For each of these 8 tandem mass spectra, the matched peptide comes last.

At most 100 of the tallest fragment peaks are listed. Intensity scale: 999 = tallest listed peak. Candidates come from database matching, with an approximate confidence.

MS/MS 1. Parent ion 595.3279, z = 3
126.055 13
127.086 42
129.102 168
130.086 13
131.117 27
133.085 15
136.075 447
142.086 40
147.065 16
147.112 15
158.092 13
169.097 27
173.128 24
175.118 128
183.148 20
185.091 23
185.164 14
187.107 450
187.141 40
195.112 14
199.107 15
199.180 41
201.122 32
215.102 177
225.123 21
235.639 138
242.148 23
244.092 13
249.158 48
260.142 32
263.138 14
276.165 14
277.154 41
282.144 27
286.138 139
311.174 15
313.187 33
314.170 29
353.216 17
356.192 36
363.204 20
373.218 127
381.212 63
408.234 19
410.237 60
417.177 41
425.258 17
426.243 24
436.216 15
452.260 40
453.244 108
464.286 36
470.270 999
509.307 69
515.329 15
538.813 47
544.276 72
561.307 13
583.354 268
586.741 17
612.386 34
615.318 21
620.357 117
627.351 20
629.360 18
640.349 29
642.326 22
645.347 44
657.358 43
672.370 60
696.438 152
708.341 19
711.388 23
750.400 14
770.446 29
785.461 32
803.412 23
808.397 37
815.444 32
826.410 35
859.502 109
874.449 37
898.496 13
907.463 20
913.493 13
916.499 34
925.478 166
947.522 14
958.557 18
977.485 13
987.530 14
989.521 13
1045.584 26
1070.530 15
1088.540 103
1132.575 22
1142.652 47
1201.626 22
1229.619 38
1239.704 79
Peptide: LQSLLPSETGLGYLHR
ID confidence: 0.90
PTMs: none | Precursor error: -0.5 ppm | Measured neutral mass: 1782.962 Da | Residues whose order the peaks leave open: L1-Q2, S3-L5, S7-E8, G10-L11, G12-Y13, L14-H15
Annotated peaks:
- 175.118: y1
- 425.258: y3
- 645.347: y5
- 815.444: y7
- 408.234: y7++
- 916.499: y8
- 1132.575: y10
- 1229.619: y11
- 615.318: y11++
- 242.148: b2
- 158.092: y1-NH3
- 898.496: y8-H2O
- 225.123: b2-NH3
- 311.174: b3-H2O
- 136.075: imm. Y

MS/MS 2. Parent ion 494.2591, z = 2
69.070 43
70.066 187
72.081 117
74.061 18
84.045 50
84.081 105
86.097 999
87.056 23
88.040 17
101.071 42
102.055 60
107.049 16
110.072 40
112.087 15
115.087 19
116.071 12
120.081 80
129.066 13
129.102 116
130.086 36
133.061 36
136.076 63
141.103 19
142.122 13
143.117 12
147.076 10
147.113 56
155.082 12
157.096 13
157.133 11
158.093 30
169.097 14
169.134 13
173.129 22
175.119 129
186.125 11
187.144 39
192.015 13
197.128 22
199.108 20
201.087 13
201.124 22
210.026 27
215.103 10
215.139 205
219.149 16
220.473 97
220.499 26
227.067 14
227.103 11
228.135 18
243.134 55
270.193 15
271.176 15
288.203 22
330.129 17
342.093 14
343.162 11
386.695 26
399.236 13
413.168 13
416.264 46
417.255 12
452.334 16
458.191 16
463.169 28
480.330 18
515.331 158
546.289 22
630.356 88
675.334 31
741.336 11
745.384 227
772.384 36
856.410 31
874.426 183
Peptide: IEDDVQIR
ID confidence: 0.99
PTMs: none | Precursor error: +0.4 ppm | Measured neutral mass: 986.504 Da | Residues whose order the peaks leave open: none
Annotated peaks:
- 175.119: y1
- 288.203: y2
- 416.264: y3
- 515.331: y4
- 630.356: y5
- 745.384: y6
- 874.426: y7
- 243.134: b2
- 158.093: y1-NH3
- 270.193: y2-H2O
- 271.176: y2-NH3
- 399.236: y3-NH3
- 856.410: y7-H2O
- 215.139: a2
- 215.103: internal DV
- 228.135: internal VQ
- 330.129: internal DDV
- 343.162: internal DVQ
- 458.191: internal DDVQ
- 72.081: imm. V
- 84.045: imm. E-H2O
- 86.097: imm. L/I
- 88.040: imm. D
- 101.071: imm. Q
- 102.055: imm. E
- 112.087: imm. R-NH3

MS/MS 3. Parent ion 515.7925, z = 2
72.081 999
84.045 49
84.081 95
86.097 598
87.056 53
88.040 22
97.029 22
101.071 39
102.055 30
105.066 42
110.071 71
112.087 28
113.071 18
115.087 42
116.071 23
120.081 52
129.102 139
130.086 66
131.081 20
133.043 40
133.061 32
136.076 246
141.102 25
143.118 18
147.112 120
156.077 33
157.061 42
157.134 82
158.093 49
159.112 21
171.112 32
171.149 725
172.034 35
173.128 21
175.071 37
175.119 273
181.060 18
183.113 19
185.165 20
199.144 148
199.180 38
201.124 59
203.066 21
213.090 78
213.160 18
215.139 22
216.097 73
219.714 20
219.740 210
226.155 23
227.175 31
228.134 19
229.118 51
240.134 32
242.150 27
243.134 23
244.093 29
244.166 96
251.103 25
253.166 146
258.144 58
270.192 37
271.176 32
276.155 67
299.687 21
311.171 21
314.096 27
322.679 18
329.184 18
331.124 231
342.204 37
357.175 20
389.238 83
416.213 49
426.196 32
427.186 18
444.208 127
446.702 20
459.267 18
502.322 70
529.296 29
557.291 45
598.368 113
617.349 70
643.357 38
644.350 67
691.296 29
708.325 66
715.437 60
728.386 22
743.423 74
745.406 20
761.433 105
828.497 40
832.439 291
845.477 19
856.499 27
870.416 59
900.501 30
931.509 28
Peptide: VVSQDLLEK
ID confidence: 0.99
PTMs: none | Precursor error: -0.2 ppm | Measured neutral mass: 1029.570 Da | Residues whose order the peaks leave open: none
Annotated peaks:
- 147.112: y1
- 276.155: y2
- 389.238: y3
- 502.322: y4
- 617.349: y5
- 745.406: y6
- 832.439: y7
- 931.509: y8
- 199.144: b2
- 129.102: y1-H2O
- 130.086: y1-NH3
- 258.144: y2-H2O
- 728.386: y6-NH3
- 171.149: a2
- 199.180: internal LL-CO
- 201.124: internal DL-CO
- 215.139: internal LE-CO
- 216.097: internal SQ
- 227.175: internal LL
- 229.118: internal DL
- 243.134: internal LE
- 244.093: internal QD
- 331.124: internal SQD
- 342.204: internal DLL
- 357.175: internal QDL
- 444.208: internal SQDL
- 72.081: imm. V
- 84.045: imm. E-H2O
- 84.081: imm. K-NH3
- 86.097: imm. L/I
- 88.040: imm. D
- 101.071: imm. Q
- 102.055: imm. E

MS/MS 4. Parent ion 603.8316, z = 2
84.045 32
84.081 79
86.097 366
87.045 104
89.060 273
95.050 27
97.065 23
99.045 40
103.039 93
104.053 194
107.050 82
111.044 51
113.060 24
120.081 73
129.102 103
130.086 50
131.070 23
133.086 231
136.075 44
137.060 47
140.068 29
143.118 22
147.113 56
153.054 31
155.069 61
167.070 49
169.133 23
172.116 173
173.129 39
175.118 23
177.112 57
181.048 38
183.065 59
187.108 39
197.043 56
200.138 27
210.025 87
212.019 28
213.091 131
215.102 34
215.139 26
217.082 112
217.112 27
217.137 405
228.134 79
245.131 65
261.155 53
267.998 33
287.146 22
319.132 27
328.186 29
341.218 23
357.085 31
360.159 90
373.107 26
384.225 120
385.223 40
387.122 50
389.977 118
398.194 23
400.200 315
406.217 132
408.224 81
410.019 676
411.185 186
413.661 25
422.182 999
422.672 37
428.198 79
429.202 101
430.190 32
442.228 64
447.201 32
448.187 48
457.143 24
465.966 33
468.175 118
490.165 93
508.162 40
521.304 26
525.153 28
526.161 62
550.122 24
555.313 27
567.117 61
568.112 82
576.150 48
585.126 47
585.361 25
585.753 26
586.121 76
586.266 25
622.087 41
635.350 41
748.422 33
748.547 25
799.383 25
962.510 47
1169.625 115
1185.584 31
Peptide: MIDVINIFNK
ID confidence: 0.99
PTMs: none | Precursor error: +0.7 ppm | Measured neutral mass: 1205.649 Da | Residues whose order the peaks leave open: M1-I2, V4-I5
Annotated peaks:
- 147.113: y1
- 261.155: y2
- 408.224: y3
- 521.304: y4
- 635.350: y5
- 245.131: b2
- 360.159: b3
- 129.102: y1-H2O
- 130.086: y1-NH3
- 217.137: a2
- 84.081: imm. K-NH3
- 86.097: imm. L/I
- 104.053: imm. M
- 120.081: imm. F

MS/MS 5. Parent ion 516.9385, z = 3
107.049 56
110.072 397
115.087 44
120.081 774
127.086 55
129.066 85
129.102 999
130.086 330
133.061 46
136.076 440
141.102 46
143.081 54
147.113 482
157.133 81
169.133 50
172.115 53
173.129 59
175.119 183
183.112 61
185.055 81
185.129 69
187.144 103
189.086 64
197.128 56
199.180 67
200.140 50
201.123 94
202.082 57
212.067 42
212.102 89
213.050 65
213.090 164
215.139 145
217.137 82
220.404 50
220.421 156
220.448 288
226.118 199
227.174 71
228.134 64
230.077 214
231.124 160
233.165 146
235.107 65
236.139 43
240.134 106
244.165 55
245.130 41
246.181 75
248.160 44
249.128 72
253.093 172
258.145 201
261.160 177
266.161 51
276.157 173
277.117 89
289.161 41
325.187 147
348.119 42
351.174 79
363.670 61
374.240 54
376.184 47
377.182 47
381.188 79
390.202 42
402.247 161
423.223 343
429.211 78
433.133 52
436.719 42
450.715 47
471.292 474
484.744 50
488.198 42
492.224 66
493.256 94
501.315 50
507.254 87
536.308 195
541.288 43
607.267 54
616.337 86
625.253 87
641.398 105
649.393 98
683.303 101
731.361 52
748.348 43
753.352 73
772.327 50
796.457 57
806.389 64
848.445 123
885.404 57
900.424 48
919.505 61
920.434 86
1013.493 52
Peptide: KHDKEDFLIFEK
ID confidence: 0.99
PTMs: none | Precursor error: -3.0 ppm | Measured neutral mass: 1547.794 Da | Residues whose order the peaks leave open: K1-H2, K4-D6
Annotated peaks:
- 147.113: y1
- 276.157: y2
- 423.223: y3
- 536.308: y4
- 649.393: y5
- 796.457: y6
- 266.161: b2
- 381.188: b3
- 753.352: b6
- 377.182: b6++
- 900.424: b7
- 450.715: b7++
- 1013.493: b8
- 507.254: b8++
- 129.102: y1-H2O
- 130.086: y1-NH3
- 258.145: y2-H2O
- 376.184: internal DFL
- 390.202: internal IFE
- 488.198: internal DKED
- 110.072: imm. H
- 120.081: imm. F

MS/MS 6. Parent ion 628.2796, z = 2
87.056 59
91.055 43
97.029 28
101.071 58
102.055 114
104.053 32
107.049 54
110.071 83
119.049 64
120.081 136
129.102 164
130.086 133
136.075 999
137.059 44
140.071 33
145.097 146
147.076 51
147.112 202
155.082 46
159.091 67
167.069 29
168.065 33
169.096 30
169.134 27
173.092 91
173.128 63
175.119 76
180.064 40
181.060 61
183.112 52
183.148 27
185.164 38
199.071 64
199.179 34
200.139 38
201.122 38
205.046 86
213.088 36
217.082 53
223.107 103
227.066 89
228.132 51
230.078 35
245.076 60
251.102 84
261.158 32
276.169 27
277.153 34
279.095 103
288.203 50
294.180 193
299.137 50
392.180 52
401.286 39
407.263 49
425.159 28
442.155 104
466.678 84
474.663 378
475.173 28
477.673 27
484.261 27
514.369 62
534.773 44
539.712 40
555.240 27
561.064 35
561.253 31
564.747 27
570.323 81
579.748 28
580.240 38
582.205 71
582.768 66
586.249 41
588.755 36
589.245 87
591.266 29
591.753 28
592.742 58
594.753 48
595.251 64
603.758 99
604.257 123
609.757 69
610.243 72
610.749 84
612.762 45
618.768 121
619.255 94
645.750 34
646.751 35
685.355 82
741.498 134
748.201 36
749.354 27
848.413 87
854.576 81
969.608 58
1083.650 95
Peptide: EDYYDYLFK
ID confidence: 0.99
PTMs: none | Precursor error: +0.1 ppm | Measured neutral mass: 1254.545 Da | Residues whose order the peaks leave open: E1-D2
Annotated peaks:
- 147.112: y1
- 294.180: y2
- 407.263: y3
- 570.323: y4
- 685.355: y5
- 848.413: y6
- 245.076: b2
- 129.102: y1-H2O
- 130.086: y1-NH3
- 276.169: y2-H2O
- 277.153: y2-NH3
- 555.240: y8-NH3++
- 227.066: b2-H2O
- 102.055: a1
- 217.082: a2
- 392.180: internal DYL
- 120.081: imm. F
- 136.075: imm. Y

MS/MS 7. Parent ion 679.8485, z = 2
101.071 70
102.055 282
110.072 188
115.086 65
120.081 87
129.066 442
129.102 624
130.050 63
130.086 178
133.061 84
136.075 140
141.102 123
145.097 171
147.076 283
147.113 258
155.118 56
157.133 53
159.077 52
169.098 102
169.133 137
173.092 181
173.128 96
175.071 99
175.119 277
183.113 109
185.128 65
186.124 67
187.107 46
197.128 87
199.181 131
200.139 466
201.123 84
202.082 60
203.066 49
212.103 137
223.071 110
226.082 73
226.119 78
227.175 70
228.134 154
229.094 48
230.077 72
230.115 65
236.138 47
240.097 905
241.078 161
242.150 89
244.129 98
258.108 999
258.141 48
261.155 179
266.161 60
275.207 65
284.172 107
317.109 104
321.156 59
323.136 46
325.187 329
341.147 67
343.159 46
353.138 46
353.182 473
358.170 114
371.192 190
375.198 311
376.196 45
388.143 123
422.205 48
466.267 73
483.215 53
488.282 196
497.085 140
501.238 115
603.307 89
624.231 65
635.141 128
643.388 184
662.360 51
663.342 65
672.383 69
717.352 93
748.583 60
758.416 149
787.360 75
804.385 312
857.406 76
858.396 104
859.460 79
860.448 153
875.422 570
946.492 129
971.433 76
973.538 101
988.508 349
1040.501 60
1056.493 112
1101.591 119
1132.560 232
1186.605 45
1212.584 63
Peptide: EQIIASNDLNNK
ID confidence: 0.99
PTMs: none | Precursor error: -1.0 ppm | Measured neutral mass: 1357.682 Da | Residues whose order the peaks leave open: E1-Q2
Annotated peaks:
- 147.113: y1
- 261.155: y2
- 375.198: y3
- 488.282: y4
- 603.307: y5
- 717.352: y6
- 804.385: y7
- 875.422: y8
- 988.508: y9
- 1101.591: y10
- 258.108: b2
- 371.192: b3
- 1212.584: b11
- 129.102: y1-H2O
- 130.086: y1-NH3
- 244.129: y2-NH3
- 358.170: y3-NH3
- 787.360: y7-NH3
- 857.406: y8-H2O
- 858.396: y8-NH3
- 240.097: b2-H2O
- 241.078: b2-NH3
- 353.182: b3-H2O
- 466.267: b4-H2O
- 102.055: a1
- 230.115: a2
- 157.133: internal IA-CO
- 159.077: internal AS
- 185.128: internal IA
- 199.181: internal II-CO
- 200.139: internal LN-CO
- 202.082: internal SN
- 227.175: internal II
- 228.134: internal LN
- 229.094: internal NN
- 230.077: internal ND
- 242.150: internal QI
- 317.109: internal SND
- 343.159: internal NDL
- 388.143: internal ASND
- 101.071: imm. Q

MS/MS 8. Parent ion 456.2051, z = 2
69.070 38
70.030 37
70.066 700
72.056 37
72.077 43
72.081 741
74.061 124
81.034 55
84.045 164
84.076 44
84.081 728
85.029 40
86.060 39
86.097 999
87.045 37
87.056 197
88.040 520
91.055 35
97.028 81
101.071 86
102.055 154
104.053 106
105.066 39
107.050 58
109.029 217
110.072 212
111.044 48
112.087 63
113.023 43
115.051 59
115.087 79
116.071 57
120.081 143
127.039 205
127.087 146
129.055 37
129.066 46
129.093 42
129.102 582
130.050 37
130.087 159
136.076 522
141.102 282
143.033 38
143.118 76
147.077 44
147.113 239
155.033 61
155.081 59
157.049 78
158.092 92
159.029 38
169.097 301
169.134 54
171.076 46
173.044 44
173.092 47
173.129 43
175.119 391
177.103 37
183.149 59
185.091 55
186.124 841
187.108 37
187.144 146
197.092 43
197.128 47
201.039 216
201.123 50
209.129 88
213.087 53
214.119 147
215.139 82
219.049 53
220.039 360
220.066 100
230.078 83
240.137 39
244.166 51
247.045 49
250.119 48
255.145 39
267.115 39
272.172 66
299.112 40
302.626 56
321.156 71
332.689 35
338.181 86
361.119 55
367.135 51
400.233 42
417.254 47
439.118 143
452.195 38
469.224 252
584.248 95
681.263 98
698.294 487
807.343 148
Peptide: NVNDMYR
ID confidence: 0.98
PTMs: none | Precursor error: -1.2 ppm | Measured neutral mass: 910.396 Da | Residues whose order the peaks leave open: N1-V2
Annotated peaks:
- 175.119: y1
- 338.181: y2
- 469.224: y3
- 584.248: y4
- 698.294: y5
- 214.119: b2
- 158.092: y1-NH3
- 321.156: y2-NH3
- 452.195: y3-NH3
- 681.263: y5-NH3
- 197.092: b2-NH3
- 87.056: a1
- 186.124: a2
- 361.119: internal NDM
- 72.081: imm. V
- 88.040: imm. D
- 104.053: imm. M
- 112.087: imm. R-NH3
- 136.076: imm. Y

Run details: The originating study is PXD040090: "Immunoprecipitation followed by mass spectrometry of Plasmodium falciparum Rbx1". Sample source (organism): Plasmodium falciparum 3D7. Sample conditions: genotype: episomal PfRbx1-myc expression; treatment: Myc-Trap immunoprecipitation; extract: anti-Myc immunoprecipitate eluate. Proteins were proteolysed with trypsin. Which instrument and fragmentation? Q Exactive HF and HCD.